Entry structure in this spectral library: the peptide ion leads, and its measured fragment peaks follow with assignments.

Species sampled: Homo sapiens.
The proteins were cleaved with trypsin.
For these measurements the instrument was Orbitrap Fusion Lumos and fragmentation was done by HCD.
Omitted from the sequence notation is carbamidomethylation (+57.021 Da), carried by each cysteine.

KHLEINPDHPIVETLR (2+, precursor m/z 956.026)
```
  1645.90 <33> (y14)
  1532.81 <38> (y13)
  1505.61 <9>
  1403.77 <31> (y12)
  1321.53 <7>
  1320.54 <19>
  1319.54 <7>
  1290.68 <57> (y11)
  1273.64 <8> (y11-NH3)
  1176.65 <93> (y10)
  1086.44 <6>
  1085.52 <6>
  1084.55 <8> (b9)
  1079.57 <10>
  1029.42 <11>
  1028.42 <9>
  964.56 <100> (y8)
  947.51 <41>
  947.01 <13>
  938.52 <14>
  893.87 <8>
  891.98 <38> (y15^2)
  840.50 <54>
  827.50 <46> (y7)
  823.45 <25> (y14^2)
  819.40 <9>
  809.54 <10>
  735.42 <27> (b6)
  696.46 <12>
  653.37 <8>
  621.37 <23> (b5)
  607.32 <8>
  588.82 <9> (y10^2)
  583.38 <16>
  546.26 <7>
  529.33 <9>
  518.29 <11> (y4)
  508.29 <12> (b4)
  493.28 <10> (internal HLEI)
  490.28 <8> (b4-H2O)
  470.30 <14>
  408.19 <7>
  389.25 <11> (y3)
  380.19 <10> (internal HLE)
  379.25 <21> (b3)
  362.18 <7>
  361.23 <10> (b3-H2O)
  282.14 <11>
  279.15 <8>
  272.16 <18>
  266.16 <24> (b2)
  254.15 <11>
  251.15 <19> (internal HL)
  243.13 <8> (internal LE)
  231.12 <32>
  223.15 <8> (internal HL-CO)
  215.14 <7> (internal TL)
  178.32 <7>
  178.30 <19>
  175.12 <31> (y1)
  169.10 <7>
  143.12 <7>
  129.10 <16>
  110.07 <17> (immonium H)
```
Probability: 99%